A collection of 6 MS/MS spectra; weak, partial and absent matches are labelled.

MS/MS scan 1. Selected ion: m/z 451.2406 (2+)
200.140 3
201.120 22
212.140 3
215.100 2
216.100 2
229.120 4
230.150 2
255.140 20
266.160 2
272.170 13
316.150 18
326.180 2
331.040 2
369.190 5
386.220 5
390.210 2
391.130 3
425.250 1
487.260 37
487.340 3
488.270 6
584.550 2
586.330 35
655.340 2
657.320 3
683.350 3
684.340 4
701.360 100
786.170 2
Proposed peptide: SLDVTNPR 99%
Matched intensity: 81% | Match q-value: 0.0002
Peak assignments: 272.17 y2 | 386.22 y3 | 487.26 y4 | 586.33 y5 | 701.36 y6 | 201.12 b2 | 316.15 b3 | 369.19 y3-NH3 | 683.35 y6-H2O | 684.34 y6-NH3 | 229.12 internal-LD

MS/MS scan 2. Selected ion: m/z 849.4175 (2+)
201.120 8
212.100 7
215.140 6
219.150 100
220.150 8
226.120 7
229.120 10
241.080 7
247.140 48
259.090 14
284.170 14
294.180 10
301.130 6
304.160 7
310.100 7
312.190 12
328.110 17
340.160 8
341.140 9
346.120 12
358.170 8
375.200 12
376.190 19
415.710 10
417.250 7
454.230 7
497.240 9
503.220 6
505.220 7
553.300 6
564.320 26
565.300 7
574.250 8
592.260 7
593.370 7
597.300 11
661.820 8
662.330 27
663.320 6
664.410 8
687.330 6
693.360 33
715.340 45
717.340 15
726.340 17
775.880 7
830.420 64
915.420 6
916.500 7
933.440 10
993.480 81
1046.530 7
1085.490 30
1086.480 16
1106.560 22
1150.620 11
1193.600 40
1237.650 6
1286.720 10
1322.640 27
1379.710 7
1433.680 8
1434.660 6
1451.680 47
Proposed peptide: FVEESIYHEFLER 90%
Matched intensity: 65% | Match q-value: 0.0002
Peak assignments: 304.16 y2 | 417.25 y3 | 564.32 y4 | 693.36 y5 | 830.42 y6 | 415.71 y6 2+ | 993.48 y7 | 497.24 y7 2+ | 1106.56 y8 | 1193.60 y9 | 597.30 y9 2+ | 1322.64 y10 | 661.82 y10 2+ | 1451.68 y11 | 726.34 y11 2+ | 775.88 y12 2+ | 247.14 b2 | 376.19 b3 | 505.22 b4 | 592.26 b5 | 1433.68 y11-H2O | 1434.66 y11-NH3 | 717.34 y11-H2O 2+ | 358.17 b3-H2O | 574.25 b5-H2O | 687.33 b6-H2O | 219.15 a2 | 229.12 internal-VE | 241.08 internal-EE-H2O | 259.09 internal-EE | 301.13 internal-YH

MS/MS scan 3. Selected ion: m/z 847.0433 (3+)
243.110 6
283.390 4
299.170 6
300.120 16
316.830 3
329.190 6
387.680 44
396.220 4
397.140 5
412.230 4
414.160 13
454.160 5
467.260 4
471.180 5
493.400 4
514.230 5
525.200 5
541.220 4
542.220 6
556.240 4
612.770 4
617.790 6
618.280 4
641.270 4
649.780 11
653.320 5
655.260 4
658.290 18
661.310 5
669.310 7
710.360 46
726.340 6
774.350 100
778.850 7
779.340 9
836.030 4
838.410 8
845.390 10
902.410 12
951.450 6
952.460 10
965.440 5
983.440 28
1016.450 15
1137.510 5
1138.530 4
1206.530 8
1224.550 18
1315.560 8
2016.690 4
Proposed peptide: GDTGPAGP(ox)KGEPGSP(ox)GENGAP(ox)GQM(ox)GPR 25%; or GDTGP(ox)AGPKGEPGSP(ox)GENGAP(ox)GQM(ox)GPR 5%; or something else 70%
Too few site-determining ions to place the modification firmly.
Peak assignments (first sequence): 329.19 y3 | 661.31 y6 | 774.35 y7 | 387.68 y7 2+ | 845.39 y8 | 902.41 y9 | 1016.45 y10 | 1315.56 y13 | 658.29 y13 2+ | 778.85 y16 2+ | 556.24 b7 | 983.44 b11 | 1137.51 b13 | 1224.55 b14 | 612.77 b14 2+ | 669.31 b15 2+ | 412.23 y4-CH4SO | 710.36 y7-CH4SO | 838.41 y9-CH4SO | 952.46 y10-CH4SO | 649.78 y13-NH3 2+ | 965.44 b11-H2O | 1206.53 b14-H2O | 243.11 internal-NGA | 299.17 internal-GP(ox)K | 300.12 internal-P(ox)GE | 414.16 internal-P(ox)GEN | 467.26 internal-PAGP(ox)K | 471.18 internal-P(ox)GENG | 541.22 internal-PGSP(ox)GE | 542.22 internal-P(ox)GENGA

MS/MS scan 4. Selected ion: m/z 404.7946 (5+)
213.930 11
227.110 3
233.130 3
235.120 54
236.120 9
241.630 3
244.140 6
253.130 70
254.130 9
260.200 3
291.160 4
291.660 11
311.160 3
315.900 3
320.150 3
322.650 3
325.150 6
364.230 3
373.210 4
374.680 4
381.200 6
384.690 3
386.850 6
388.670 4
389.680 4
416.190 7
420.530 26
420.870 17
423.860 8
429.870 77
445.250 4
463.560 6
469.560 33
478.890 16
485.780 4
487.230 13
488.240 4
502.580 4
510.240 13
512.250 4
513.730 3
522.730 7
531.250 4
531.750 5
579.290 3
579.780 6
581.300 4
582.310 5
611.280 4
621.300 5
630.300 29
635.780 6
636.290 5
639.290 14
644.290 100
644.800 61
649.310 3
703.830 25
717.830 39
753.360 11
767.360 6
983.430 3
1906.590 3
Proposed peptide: SRHEEHERPEFVAYPH 99%
Matched intensity: 57% | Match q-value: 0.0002
Peak assignments: 253.13 y2 | 416.19 y3 | 487.23 y4 | 244.14 b2 | 381.20 b3 | 510.24 b4 | 639.29 b5 | 320.15 b5 2+ | 388.67 b6 2+ | 531.25 b8 2+ | 579.78 b9 2+ | 386.85 b9 3+ | 644.29 b10 2+ | 429.87 b10 3+ | 717.83 b11 2+ | 478.89 b11 3+ | 767.36 b12 2+ | 235.12 y2-H2O | 227.11 b2-NH3 | 522.73 b8-NH3 2+ | 635.78 b10-NH3 2+ | 512.25 internal-ERPE | 531.75 b8 2+ iso1

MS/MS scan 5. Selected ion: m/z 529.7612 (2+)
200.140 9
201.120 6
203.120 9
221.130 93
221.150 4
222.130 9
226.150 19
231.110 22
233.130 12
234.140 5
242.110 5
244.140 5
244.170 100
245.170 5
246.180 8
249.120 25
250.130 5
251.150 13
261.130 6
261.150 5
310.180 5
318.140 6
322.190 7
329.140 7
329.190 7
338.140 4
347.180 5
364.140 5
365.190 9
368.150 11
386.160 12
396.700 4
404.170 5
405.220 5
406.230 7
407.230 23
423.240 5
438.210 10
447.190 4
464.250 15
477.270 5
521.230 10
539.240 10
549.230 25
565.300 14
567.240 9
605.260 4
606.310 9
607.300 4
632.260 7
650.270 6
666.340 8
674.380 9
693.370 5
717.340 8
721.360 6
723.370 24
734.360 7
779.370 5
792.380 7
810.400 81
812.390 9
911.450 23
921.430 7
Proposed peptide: FTSGTTGYPK 99%
Matched intensity: 52% | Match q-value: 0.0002
Peak assignments: 244.17 y2 | 407.23 y3 | 464.25 y4 | 565.30 y5 | 666.34 y6 | 723.37 y7 | 810.40 y8 | 911.45 y9 | 249.12 b2 | 396.70 y8-H2O 2+ | 231.11 b2-H2O | 221.13 a2

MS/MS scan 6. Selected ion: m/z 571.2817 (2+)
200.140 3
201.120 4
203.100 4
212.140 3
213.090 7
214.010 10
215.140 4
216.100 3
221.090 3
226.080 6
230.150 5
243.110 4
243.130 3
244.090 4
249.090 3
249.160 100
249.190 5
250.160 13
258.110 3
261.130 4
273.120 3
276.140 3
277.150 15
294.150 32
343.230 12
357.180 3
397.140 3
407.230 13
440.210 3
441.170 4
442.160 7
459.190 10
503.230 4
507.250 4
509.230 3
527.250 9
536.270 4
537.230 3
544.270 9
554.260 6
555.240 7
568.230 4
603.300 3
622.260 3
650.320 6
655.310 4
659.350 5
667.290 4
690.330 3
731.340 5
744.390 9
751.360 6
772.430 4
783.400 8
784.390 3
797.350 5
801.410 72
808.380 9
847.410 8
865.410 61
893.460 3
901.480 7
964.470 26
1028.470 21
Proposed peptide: IYGGTNEIM(ox)K 99%
Matched intensity: 65% | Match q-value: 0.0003
Peak assignments: 294.15 y2 | 407.23 y3 | 536.27 y4 | 650.32 y5 | 751.36 y6 | 808.38 y7 | 865.41 y8 | 1028.47 y9 | 277.15 b2 | 230.15 y2-CH4SO | 343.23 y3-CH4SO | 801.41 y8-CH4SO | 847.41 y8-H2O | 964.47 y9-CH4SO | 249.16 a2 | 221.09 internal-YG | 226.08 internal-NE-H2O | 244.09 internal-NE | 273.12 internal-GTN

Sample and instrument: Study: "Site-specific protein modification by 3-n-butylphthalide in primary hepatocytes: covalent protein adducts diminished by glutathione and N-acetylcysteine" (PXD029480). Taxonomy: Rattus norvegicus. The study compares the hepatotoxicity of 3-n-butylphthalide and its major metabolites in primary human and rat hepatocytes, and maps covalent protein adducts formed by the reactive metabolite 3-OH-NBP. It also tests whether glutathione or N-acetylcysteine reduces these adducts. The single deposited run appears to be a control sample from rat hepatocytes. Cleavage enzyme: trypsin. The experiment used Q Exactive HF-X as its mass spectrometer.